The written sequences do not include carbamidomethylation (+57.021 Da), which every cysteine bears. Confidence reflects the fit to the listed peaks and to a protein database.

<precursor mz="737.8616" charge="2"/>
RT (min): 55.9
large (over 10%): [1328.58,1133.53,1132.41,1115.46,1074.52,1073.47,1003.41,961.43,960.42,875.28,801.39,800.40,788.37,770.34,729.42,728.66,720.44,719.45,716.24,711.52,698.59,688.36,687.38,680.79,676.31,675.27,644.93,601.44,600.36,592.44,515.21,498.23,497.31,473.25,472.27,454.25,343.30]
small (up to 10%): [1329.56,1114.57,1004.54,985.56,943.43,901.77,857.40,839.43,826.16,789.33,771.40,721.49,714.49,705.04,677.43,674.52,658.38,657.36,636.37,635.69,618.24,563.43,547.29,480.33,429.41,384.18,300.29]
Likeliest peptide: GESQLCLSQEPVK
Conf.: 0.99
Mods: only the fixed ones
Calculated monoisotopic mass: 1473.7133 Da
Mass error: -3.2 ppm
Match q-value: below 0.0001
Peak identities:
343.30 y3
384.18 b4-H2O
454.25 y4-H2O
472.27 y4
473.25 y4 M+1
497.31 b5-H2O
515.21 b5
592.44 y10-H2O(2+)
600.36 y5
644.93 y11(2+)
657.36 b6-H2O
675.27 b6
687.38 y6
688.36 y6 M+1
728.66 p-H2O(2+)
770.34 b7-H2O
788.37 b7
789.33 b7 M+1
800.40 y7
801.39 y7 M+1
857.40 b8-H2O
875.28 b8
943.43 y8-NH3
960.42 y8
961.43 y8 M+1
1003.41 b9
1004.54 b9 M+1
1073.47 y9
1074.52 y9 M+1
1114.57 b10-H2O
1115.46 b10-NH3
1132.41 b10
1133.53 b10 M+1
1328.58 b12
1329.56 b12 M+1

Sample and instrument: Biological source: Magallana gigas. Recorded for this sample: material: gill mitochondria; extract: phosphoprotein-enriched mitochondrial proteins. The protein sample was treated with trypsin for digestion. Fragmentation = CID. Expect fragment mass errors of up to 0.5 m/z.